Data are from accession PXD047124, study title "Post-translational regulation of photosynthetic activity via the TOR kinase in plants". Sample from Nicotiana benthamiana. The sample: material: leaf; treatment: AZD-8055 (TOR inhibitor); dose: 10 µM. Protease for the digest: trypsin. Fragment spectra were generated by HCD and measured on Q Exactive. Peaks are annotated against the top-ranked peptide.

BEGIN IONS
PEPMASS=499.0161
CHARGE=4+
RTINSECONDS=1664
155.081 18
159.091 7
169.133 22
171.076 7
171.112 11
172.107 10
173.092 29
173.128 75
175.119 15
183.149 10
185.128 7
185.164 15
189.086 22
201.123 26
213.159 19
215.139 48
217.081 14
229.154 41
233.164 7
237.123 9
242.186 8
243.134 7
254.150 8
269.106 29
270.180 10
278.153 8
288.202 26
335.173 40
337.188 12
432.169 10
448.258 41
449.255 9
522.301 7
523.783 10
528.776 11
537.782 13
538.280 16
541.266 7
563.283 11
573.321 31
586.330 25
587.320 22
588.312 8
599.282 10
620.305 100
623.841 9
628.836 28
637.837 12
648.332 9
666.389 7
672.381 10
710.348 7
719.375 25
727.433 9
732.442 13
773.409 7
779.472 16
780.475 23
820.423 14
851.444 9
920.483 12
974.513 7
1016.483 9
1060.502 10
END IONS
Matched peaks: int(PG) at 155.081, int(IG) at 171.112, a2+ at 173.128, b2+ at 201.123, int(LE-CO) at 215.139, int(LE) at 243.134, int(PGV) at 254.150, y2+ at 278.153, y3+ at 335.173, y4+ at 448.258, b10-H2O++ at 528.776, b10++ at 537.782, b10++ 13C at 538.280, y5+ at 563.283, b11++ at 587.320, y6+ at 620.305, b12-H2O++ at 628.836, b12++ at 637.837, b6+ at 710.348, y7+ at 719.375, y8+ at 820.423, b8+ at 920.483
Possible sequences:
- SLEDHKPLPGVTVGDIGMK (0.99)
Modifications: none
Molecular formula: C87H145N23O28S
Monoisotopic mass: 1992.0350 Da
Precursor error: +0.1 ppm
Cleavages seen: 11 of 18
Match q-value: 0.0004
Order not shown by the fragments: S1-L2, E3-K6, P7-L8, P9-G10, M18-K19